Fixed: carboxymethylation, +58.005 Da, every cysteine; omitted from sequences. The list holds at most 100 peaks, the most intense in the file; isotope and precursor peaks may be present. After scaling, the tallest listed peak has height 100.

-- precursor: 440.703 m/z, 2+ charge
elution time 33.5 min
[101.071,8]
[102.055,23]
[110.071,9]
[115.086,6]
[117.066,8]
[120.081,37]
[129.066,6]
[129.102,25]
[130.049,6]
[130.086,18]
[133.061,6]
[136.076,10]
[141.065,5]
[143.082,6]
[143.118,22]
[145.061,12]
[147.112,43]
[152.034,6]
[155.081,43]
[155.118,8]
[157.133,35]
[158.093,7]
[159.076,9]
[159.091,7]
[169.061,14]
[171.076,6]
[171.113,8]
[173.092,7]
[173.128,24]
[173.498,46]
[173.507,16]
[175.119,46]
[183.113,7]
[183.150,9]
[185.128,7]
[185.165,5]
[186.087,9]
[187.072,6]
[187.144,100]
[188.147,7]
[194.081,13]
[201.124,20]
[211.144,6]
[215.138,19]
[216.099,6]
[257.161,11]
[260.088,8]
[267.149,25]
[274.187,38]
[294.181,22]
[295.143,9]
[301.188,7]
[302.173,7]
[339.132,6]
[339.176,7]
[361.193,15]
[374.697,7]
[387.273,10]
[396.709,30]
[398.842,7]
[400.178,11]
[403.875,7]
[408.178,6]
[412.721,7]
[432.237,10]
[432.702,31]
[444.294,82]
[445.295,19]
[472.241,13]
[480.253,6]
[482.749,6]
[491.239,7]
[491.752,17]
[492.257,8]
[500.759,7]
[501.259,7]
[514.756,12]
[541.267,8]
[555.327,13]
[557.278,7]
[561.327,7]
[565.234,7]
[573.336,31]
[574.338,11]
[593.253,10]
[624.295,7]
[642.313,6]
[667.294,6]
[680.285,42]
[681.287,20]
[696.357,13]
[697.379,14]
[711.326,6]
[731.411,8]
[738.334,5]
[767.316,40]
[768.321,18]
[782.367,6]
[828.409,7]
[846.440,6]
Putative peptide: LSSCAWR
Match probability: 99%
Theoretical neutral mass: 879.3909 Da; Matched intensity: 17%; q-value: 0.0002; Neutral mass: 879.391 Da
Ions assigned:
175.12 → y1 +R
432.24 → y3 +AW
593.25 → y4 +C
680.29 → y5 +S
767.32 → y6 +S
201.12 → b2 +LS
158.09 → y1-NH3
183.11 → b2-H2O
173.13 → a2
159.09 → immonium W
681.29 → y5 13C
768.32 → y6 13C

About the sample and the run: The sample was taken from Sus scrofa. Conditions of this sample: material: vocal fold; treatment: decellularized. Digested with trypsin. The experiment used Orbitrap Fusion as its mass spectrometer.